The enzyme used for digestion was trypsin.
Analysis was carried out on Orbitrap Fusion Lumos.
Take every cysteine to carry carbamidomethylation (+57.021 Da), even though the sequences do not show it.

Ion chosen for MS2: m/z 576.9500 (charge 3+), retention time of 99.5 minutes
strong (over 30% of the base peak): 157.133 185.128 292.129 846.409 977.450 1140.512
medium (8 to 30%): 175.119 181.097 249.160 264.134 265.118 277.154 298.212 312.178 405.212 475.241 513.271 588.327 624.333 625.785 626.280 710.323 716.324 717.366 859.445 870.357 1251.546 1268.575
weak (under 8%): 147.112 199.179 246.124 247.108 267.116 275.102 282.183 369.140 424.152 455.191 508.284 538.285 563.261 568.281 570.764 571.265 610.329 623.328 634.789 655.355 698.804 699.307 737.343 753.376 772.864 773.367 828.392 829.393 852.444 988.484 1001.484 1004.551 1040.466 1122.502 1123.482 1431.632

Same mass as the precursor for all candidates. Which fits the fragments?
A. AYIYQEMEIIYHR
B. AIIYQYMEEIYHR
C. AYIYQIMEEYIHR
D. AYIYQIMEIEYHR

B - AIIYQYMEEIYHR. Totals of matched b and y ions: 5 for A, 16 for B, 7 for C and 7 for D.

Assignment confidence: high
Peak annotations: {"a2": 157.133, "y8": 1140.512, "y7": 977.450, "y6": 846.409, "internal YQ": 292.129, "b2": 185.128, "y5": 717.366, "y9-17^2+": 626.280, "internal IY-28": 249.160, "y3": 475.241, "y1": 175.119, "internal IYQ": 405.212, "y9-18^2+": 625.785, "y9": 1268.575, "y2": 312.178, "y4": 588.327, "y10^2+": 716.324, "internal IY": 277.154, "y9-17": 1251.546, "internal YQ-28": 264.134, "b3": 298.212, "y8^2+ isotope": 571.265, "internal YQY": 455.191, "y8^2+": 570.764, "y11^2+ isotope": 773.367, "y6-18": 828.392, "y10": 1431.632, "y9^2+": 634.789, "y11^2+": 772.864, "y8-18": 1122.502, "internal YME": 424.152, "y8-17": 1123.482}